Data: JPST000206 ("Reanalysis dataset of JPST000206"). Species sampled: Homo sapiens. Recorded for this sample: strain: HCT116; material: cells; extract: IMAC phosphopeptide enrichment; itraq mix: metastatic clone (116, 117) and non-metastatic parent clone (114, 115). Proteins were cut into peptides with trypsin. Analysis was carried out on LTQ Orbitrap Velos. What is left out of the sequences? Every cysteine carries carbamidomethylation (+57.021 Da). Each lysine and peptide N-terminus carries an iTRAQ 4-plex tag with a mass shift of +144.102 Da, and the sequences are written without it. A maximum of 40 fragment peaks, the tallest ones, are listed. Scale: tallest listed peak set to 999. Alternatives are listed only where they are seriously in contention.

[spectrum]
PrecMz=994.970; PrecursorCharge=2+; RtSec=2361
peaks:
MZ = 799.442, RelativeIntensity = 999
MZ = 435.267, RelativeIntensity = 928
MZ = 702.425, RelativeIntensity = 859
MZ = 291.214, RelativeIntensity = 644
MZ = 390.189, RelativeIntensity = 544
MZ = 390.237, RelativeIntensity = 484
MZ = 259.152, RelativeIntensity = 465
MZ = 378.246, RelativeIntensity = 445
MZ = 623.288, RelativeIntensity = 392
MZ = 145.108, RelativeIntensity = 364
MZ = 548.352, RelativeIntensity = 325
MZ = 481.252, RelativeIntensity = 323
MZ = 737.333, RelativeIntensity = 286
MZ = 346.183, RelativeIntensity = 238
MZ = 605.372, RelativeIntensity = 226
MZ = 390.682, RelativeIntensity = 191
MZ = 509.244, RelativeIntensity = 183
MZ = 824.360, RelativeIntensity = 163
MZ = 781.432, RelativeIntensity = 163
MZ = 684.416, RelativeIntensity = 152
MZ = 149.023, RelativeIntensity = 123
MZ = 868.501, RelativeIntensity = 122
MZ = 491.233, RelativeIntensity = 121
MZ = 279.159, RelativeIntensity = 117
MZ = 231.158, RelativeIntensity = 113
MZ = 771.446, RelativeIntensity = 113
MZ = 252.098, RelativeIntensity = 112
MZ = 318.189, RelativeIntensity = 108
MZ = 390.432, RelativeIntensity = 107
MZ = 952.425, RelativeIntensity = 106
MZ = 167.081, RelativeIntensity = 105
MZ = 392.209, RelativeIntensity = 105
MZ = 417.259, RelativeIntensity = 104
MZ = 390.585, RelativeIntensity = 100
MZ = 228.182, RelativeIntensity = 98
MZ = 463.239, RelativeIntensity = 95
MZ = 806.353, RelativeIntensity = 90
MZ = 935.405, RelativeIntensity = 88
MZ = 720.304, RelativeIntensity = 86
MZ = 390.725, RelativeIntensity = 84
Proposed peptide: NSYNNSQAPS[Phospho]PGLGSK
P(correct): 0.99
Formula: C75[13C]6H130N23[15N]2O31P; Explained intensity: 66%; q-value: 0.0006; From protein: AF4/FMR2 family member 4 (AFF4, Q9UHB7); Location: 1034-1049; Observed mass: 1987.925 Da; Residues the ladder does not order: A8-S10
What each peak is: y1 (291.214) | y2 (378.246) | y3 (435.267) | y4 (548.352) | y5 (605.372) | y6 (702.425) | b1 (259.152) | b2 (346.183) | b3 (509.244) | b4 (623.288) | b5 (737.333) | b6 (824.360) | b7 (952.425) | y3-H2O (417.259) | y6-H2O (684.416) | y7-H3PO4 (771.446) | y8-H3PO4 (868.501) | b3-H2O (491.233) | b5-NH3 (720.304) | b6-H2O (806.353) | a1 (231.158) | a2 (318.189) | a3 (481.252) | whole tag (145.108)